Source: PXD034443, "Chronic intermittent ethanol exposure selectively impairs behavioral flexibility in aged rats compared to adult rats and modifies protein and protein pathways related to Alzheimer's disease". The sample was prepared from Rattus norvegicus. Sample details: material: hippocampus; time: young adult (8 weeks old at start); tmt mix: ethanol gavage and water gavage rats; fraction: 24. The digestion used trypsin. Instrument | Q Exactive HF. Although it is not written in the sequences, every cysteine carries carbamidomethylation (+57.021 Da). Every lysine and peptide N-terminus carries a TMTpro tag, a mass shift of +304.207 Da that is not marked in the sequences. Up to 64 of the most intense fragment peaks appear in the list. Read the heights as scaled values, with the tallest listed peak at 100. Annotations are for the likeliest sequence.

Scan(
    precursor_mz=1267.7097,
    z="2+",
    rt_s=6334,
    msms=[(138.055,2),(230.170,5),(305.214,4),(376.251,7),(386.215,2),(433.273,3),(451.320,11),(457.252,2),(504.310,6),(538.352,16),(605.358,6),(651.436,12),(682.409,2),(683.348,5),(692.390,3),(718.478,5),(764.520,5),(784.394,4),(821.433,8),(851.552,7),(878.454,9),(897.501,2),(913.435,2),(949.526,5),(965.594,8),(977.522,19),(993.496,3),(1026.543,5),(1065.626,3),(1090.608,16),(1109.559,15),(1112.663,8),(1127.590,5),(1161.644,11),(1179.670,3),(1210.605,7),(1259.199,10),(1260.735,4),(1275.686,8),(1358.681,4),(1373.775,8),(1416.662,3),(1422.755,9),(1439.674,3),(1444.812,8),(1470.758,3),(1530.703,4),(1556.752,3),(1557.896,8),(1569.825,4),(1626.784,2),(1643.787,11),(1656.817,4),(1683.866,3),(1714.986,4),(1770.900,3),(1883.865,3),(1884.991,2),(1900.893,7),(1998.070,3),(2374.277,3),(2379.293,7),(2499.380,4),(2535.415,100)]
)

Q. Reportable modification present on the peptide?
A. Negative.

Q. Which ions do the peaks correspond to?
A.
305.21  cleaved tag
376.25  b1+
433.27  b2+
451.32  y1+
504.31  b3+
538.35  y2+
605.36  b4+
651.44  y3+
692.39  b5+
764.52  y4+
821.43  b6+
851.55  y5+
878.45  b7+
949.53  a8+
965.59  y6+
977.52  b8+
1090.61  b9+
1112.66  y7+
1161.64  b10+
1259.20  p-NH3++
1275.69  b11+
1373.78  y9+
1422.76  b12+
1444.81  y10+
1557.90  y11+
1569.83  b13+
1683.87  b14+
1770.90  b15+

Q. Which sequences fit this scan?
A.
  AGATSEGVLANFFNSLLSK | near certain

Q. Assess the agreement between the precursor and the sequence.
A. Error +0.4 ppm vs. calculated m/z 1267.7091.

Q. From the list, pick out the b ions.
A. b1, b2, b3, b4, b5, b6, b7, b8, b9, b10, b11, b12, b13, b14 and b15.

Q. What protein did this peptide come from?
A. Cytoplasmic dynein 1 light intermediate chain 1 (Dync1li1, Q9QXU8), residues 436 to 454.

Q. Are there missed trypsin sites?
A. No site was missed.